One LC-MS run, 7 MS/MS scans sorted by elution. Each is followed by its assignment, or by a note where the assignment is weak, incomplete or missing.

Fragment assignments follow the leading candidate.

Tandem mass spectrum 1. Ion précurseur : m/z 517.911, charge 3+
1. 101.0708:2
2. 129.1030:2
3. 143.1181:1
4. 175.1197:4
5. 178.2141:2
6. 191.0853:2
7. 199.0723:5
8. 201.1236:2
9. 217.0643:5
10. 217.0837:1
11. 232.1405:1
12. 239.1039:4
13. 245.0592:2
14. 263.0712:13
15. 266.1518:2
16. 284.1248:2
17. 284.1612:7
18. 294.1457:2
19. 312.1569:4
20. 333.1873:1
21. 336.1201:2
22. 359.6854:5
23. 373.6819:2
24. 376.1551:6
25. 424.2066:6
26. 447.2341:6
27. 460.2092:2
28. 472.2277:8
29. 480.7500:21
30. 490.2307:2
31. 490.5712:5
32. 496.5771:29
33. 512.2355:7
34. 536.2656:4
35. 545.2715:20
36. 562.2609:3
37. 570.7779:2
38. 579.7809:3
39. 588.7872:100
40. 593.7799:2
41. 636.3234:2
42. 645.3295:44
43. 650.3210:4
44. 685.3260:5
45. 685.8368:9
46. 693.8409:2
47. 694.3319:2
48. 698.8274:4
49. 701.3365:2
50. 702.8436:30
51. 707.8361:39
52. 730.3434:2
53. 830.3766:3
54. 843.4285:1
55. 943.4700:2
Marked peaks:
m/z 175.12: y1
m/z 232.14: y2
m/z 333.19: y3
m/z 447.23: y4
m/z 562.26: y5
m/z 359.69: y6++
m/z 424.21: y7++
m/z 480.75: y8++
m/z 545.27: y9++
m/z 588.79: y10++
m/z 645.33: y11++
m/z 702.84: y12++
m/z 263.07: b2
m/z 376.16: b3
m/z 701.34: y6-NH3
m/z 830.38: y7-NH3
m/z 943.47: y8-NH3
m/z 536.27: y9-H2O++
m/z 579.78: y10-H2O++
m/z 636.32: y11-H2O++
m/z 693.84: y12-H2O++
m/z 694.33: y12-NH3++
m/z 199.07: b2-CH4SO
m/z 245.06: b2-H2O
m/z 312.16: b3-CH4SO
m/z 496.58: p-CH4SO+++
m/z 512.24: p-NH3+++
m/z 201.12: int(LS)
m/z 217.08: int(SE)
Plausible peptides:
1) M[Oxidation]DLSELERDNTGR 0.99
Theoretical neutral mass: 1550.6995 Da
Share of listed intensity explained: 74%
Measured neutral mass: 1550.711 Da
Order taken from the database: none

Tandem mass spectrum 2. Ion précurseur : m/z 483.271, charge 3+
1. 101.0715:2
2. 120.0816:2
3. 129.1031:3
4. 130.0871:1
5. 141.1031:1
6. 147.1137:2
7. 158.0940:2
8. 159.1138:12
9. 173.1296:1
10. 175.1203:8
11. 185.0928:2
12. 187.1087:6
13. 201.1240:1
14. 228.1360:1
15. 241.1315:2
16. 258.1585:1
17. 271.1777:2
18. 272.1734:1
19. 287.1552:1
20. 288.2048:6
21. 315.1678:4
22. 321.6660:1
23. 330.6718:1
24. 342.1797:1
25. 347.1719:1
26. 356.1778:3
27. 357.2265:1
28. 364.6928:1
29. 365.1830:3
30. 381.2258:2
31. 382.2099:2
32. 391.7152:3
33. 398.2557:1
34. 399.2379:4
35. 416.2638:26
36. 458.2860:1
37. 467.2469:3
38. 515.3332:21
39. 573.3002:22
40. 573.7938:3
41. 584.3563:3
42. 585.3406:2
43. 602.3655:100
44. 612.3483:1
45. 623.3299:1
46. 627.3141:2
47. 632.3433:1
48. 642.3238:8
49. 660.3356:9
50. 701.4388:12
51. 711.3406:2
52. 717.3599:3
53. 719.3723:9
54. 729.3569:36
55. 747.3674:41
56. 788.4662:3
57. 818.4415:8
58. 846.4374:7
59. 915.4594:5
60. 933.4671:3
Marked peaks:
m/z 175.12: y1
m/z 288.20: y2
m/z 416.26: y3
m/z 515.33: y4
m/z 602.37: y5
m/z 701.44: y6
m/z 788.47: y7
m/z 258.16: b2
m/z 357.23: b3
m/z 573.30: b5
m/z 287.16: b5++
m/z 660.34: b6
m/z 330.67: b6++
m/z 747.37: b7
m/z 846.44: b8
m/z 933.47: b9
m/z 158.09: y1-NH3
m/z 271.18: y2-NH3
m/z 398.26: y3-H2O
m/z 399.24: y3-NH3
m/z 584.36: y5-H2O
m/z 585.34: y5-NH3
m/z 241.13: b2-NH3
m/z 642.32: b6-H2O
m/z 321.67: b6-H2O++
m/z 729.36: b7-H2O
m/z 365.18: b7-H2O++
m/z 915.46: b9-H2O
m/z 632.34: a6
m/z 719.37: a7
m/z 818.44: a8
m/z 159.11: int(SV-CO)
m/z 173.13: int(VT-CO)
m/z 187.11: int(SV)
m/z 201.12: int(VT)
m/z 228.14: int(VQ)
m/z 315.17: int(SVQ)
m/z 101.07: Imm-Q
Plausible peptides:
1) TRVTDSSVSVQLR 0.99
Theoretical neutral mass: 1446.7791 Da
Share of listed intensity explained: 90%
Measured neutral mass: 1446.791 Da
Order taken from the database: T1-R2, T4-D5

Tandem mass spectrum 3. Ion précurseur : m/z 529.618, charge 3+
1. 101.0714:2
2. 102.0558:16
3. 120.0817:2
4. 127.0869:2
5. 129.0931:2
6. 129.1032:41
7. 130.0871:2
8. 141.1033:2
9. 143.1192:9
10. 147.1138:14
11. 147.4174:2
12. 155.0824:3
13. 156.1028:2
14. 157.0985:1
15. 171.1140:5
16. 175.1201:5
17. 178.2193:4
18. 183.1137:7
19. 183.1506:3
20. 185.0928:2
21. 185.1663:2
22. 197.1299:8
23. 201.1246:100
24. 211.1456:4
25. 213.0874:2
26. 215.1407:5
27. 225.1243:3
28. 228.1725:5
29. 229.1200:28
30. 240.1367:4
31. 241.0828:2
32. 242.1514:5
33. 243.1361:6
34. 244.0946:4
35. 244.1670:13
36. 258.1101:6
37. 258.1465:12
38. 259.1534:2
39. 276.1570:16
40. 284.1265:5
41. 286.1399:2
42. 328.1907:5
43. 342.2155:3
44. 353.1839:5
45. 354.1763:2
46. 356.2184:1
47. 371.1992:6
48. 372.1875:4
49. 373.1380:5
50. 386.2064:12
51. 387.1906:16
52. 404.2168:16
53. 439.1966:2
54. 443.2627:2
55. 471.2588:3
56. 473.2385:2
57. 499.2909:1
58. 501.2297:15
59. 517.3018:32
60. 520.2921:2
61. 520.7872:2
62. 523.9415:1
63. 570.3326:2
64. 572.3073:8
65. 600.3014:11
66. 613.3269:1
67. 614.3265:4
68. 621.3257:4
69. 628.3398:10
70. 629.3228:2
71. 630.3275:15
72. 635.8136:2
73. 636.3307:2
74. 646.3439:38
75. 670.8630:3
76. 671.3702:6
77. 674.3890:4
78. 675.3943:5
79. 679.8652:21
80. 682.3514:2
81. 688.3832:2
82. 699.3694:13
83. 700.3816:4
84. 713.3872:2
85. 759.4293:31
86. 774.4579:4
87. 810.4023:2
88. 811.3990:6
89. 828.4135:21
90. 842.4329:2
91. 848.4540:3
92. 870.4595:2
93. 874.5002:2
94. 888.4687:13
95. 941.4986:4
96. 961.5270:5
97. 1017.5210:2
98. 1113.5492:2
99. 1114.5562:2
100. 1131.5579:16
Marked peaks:
m/z 147.11: y1
m/z 276.16: y2
m/z 404.22: y3
m/z 517.30: y4
m/z 259.15: y4++
m/z 646.34: y5
m/z 759.43: y6
m/z 888.47: y7
m/z 1017.52: y8
m/z 1131.56: y9
m/z 630.33: y10++
m/z 679.87: y11++
m/z 229.12: b2
m/z 328.19: b3
m/z 570.33: b5
m/z 699.37: b6
m/z 828.41: b7
m/z 941.50: b8
m/z 471.26: b8++
m/z 129.10: y1-H2O
m/z 130.09: y1-NH3
m/z 258.15: y2-H2O
m/z 386.21: y3-H2O
m/z 387.19: y3-NH3
m/z 499.29: y4-H2O
m/z 628.34: y5-H2O
m/z 629.32: y5-NH3
m/z 870.46: y7-H2O
m/z 1113.55: y9-H2O
m/z 621.33: y10-H2O++
m/z 670.86: y11-H2O++
m/z 682.35: b6-NH3
m/z 810.40: b7-H2O
m/z 201.12: a2
m/z 671.37: a6
m/z 523.94: p-NH3+++
m/z 215.14: int(EL-CO)
m/z 225.12: int(EL-H2O)
m/z 228.17: int(VK)
m/z 242.15: int(IQ)
m/z 243.14: int(EL)
m/z 244.09: int(NE)
m/z 258.11: int(QE)
m/z 342.22: int(VKN)
m/z 353.18: int(EIQ-H2O)
m/z 354.18: int(KNE-H2O)
m/z 356.22: int(LEI)
m/z 371.20: int(EIQ)
m/z 372.19: int(KNE)
m/z 373.14: int(NEE)
m/z 501.23: int(KNEE)
m/z 101.07: Imm-Q
m/z 102.06: Imm-E
m/z 700.38: b6 M+1
m/z 1114.56: y9-H2O M+1
Plausible peptides:
1) DLVKNEELEIQEK 0.99
Theoretical neutral mass: 1585.8199 Da
Share of listed intensity explained: 79%
Measured neutral mass: 1585.832 Da
Order taken from the database: D1-L2

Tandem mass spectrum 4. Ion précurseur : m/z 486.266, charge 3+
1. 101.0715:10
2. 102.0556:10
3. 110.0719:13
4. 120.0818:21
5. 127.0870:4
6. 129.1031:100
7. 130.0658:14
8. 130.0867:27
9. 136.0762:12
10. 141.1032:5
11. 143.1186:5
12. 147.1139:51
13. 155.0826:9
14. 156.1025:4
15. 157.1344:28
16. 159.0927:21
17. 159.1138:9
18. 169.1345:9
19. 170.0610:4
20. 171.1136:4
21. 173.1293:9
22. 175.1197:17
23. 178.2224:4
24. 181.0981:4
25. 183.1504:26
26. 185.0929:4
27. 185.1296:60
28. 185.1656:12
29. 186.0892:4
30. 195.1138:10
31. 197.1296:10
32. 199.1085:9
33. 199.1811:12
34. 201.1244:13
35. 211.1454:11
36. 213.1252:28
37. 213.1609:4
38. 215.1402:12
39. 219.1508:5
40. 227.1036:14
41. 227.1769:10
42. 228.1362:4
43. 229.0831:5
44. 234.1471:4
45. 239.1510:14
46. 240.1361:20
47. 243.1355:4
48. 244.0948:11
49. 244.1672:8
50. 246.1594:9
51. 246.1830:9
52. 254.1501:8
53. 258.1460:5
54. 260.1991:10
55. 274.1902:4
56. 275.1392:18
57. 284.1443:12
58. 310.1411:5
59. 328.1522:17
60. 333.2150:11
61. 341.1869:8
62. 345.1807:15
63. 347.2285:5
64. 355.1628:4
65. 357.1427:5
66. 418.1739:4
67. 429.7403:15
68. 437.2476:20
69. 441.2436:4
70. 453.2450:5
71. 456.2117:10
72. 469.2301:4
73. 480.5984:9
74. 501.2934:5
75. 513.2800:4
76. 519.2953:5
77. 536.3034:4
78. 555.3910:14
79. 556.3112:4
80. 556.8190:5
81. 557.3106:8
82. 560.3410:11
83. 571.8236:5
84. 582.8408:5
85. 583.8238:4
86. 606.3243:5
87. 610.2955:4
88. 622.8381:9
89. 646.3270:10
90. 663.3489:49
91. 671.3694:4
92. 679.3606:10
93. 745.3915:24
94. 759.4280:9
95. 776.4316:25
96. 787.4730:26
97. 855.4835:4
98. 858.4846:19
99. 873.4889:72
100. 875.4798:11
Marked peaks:
m/z 175.12: y1
m/z 606.32: y5-NH3
m/z 663.35: b8-NH3
m/z 759.43: b9-H2O
m/z 129.10: a2
m/z 480.60: p-NH3+++
m/z 120.08: Imm-F
Plausible peptides:
1) GVSGKPGPPGFMGIR 0.60
2) VPHTFVIHSYTR 0.10
The fragments do not clearly separate these candidates.
Measured neutral mass: 1455.776 Da

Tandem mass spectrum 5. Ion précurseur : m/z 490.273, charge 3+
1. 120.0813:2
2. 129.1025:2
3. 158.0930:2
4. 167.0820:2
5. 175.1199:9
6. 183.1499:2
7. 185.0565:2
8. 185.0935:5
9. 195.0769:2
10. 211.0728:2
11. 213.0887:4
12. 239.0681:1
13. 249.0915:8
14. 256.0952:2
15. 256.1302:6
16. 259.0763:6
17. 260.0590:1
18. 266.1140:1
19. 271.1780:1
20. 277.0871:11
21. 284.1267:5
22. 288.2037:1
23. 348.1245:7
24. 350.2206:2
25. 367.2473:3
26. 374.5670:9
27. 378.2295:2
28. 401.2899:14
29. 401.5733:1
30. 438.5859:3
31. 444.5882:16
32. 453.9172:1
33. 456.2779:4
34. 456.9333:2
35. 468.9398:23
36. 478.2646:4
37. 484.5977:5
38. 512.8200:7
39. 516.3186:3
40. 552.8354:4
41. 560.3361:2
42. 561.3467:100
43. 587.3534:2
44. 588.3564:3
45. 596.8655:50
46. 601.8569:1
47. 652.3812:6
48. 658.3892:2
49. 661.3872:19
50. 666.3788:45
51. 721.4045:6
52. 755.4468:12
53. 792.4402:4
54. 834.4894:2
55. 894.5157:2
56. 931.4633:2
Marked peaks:
m/z 175.12: y1
m/z 288.20: y2
m/z 401.29: y3
m/z 516.32: y4
m/z 587.35: y5
m/z 658.39: y6
m/z 755.45: y7
m/z 378.23: y7++
m/z 456.28: y8++
m/z 512.82: y9++
m/z 561.35: y10++
m/z 374.57: y10+++
m/z 596.87: y11++
m/z 661.39: y12++
m/z 277.09: b2
m/z 348.12: b3
m/z 158.09: y1-NH3
m/z 271.18: y2-NH3
m/z 894.52: y8-NH3
m/z 552.84: y10-NH3++
m/z 588.36: y11-NH3++
m/z 652.38: y12-H2O++
m/z 213.09: b2-CH4SO
m/z 259.08: b2-H2O
m/z 284.13: b3-CH4SO
m/z 249.09: a2
m/z 468.94: p-CH4SO+++
m/z 484.60: p-NH3+++
m/z 367.25: int(PLR)
Plausible peptides:
1) M[Oxidation]EAPLRPAADILR 0.99
Theoretical neutral mass: 1467.7868 Da
Share of listed intensity explained: 73%
Measured neutral mass: 1467.797 Da
Order taken from the database: none

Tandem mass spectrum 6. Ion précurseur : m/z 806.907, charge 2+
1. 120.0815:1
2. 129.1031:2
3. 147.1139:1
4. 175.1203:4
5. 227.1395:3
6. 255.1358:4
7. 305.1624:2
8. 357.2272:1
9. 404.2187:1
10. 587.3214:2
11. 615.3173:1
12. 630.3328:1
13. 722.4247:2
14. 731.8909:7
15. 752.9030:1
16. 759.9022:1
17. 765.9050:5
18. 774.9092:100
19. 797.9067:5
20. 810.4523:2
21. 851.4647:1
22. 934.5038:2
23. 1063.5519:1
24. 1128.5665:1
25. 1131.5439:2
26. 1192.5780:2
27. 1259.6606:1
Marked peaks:
m/z 175.12: y1
m/z 722.42: y6
m/z 851.46: y7
m/z 357.23: b3
m/z 615.32: b5
m/z 1192.58: b10
m/z 305.16: y2-NH3
m/z 934.50: y8-CH4SO
m/z 1063.55: y9-CH4SO
m/z 1128.57: b10-CH4SO
m/z 587.32: a5
m/z 774.91: p-CH4SO++
m/z 797.91: p-H2O++
m/z 120.08: Imm-F
Plausible peptides:
1) ISREEM[Oxidation]ETLSVFR 0.90
Theoretical neutral mass: 1611.7927 Da
Share of listed intensity explained: 79%
Measured neutral mass: 1611.799 Da
Order taken from the database: I1-R3, T8-S10, V11-F12

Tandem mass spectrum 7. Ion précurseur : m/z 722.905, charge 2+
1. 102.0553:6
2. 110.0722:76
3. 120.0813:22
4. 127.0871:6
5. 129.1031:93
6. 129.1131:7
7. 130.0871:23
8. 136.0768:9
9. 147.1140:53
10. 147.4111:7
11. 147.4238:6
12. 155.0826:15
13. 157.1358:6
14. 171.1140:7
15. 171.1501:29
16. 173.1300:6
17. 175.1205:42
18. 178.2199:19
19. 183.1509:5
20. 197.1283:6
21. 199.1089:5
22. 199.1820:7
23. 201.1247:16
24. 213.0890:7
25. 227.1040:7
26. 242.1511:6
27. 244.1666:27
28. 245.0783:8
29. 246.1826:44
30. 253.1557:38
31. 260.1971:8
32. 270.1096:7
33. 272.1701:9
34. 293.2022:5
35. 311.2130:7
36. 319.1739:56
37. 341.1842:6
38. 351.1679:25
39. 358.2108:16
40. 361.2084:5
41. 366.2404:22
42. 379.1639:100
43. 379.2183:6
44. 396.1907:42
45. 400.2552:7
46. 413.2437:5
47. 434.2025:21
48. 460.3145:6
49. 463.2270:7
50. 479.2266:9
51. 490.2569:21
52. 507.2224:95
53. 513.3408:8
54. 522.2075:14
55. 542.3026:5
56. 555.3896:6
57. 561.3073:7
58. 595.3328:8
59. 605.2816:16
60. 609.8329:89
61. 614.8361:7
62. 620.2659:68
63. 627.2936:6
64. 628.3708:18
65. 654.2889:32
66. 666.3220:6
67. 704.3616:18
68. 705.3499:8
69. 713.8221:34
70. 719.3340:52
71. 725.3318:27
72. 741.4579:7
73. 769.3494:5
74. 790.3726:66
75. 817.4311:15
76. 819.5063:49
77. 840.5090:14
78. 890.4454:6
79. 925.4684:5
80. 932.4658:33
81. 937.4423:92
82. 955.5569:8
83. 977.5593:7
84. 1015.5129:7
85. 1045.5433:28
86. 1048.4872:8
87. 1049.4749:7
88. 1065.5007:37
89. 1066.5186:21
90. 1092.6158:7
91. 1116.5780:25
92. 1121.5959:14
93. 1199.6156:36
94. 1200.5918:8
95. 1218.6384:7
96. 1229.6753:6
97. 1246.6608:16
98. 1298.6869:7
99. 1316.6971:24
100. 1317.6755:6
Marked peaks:
m/z 147.11: y1
m/z 246.18: y2
m/z 361.21: y3
m/z 490.26: y4
m/z 605.28: y5
m/z 704.36: y6
m/z 817.43: y7
m/z 932.47: y8
m/z 1045.54: y9
m/z 1116.58: y10
m/z 1229.68: y11
m/z 1316.70: y12
m/z 400.26: b4
m/z 513.34: b5
m/z 628.37: b6
m/z 741.46: b7
m/z 840.51: b8
m/z 955.56: b9
m/z 1199.62: b11
m/z 1298.69: b12
m/z 129.10: y1-H2O
m/z 130.09: y1-NH3
m/z 199.11: b2-NH3
m/z 311.21: b3-H2O
m/z 413.24: int(LALD)
m/z 102.06: Imm-E
Plausible peptides:
1) KSLALDIVDEDVK 0.99
Theoretical neutral mass: 1443.7821 Da
Share of listed intensity explained: 25%
Measured neutral mass: 1443.795 Da
Order taken from the database: none

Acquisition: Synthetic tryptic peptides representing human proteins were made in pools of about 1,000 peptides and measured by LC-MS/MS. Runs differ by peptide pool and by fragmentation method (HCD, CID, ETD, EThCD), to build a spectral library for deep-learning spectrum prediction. Recorded for this sample: run type: standard; material: synthetic tryptic peptide pool. Mass spectrometer: Orbitrap Fusion ETD. Fragmentation method: HCD. Source: synthetic peptides.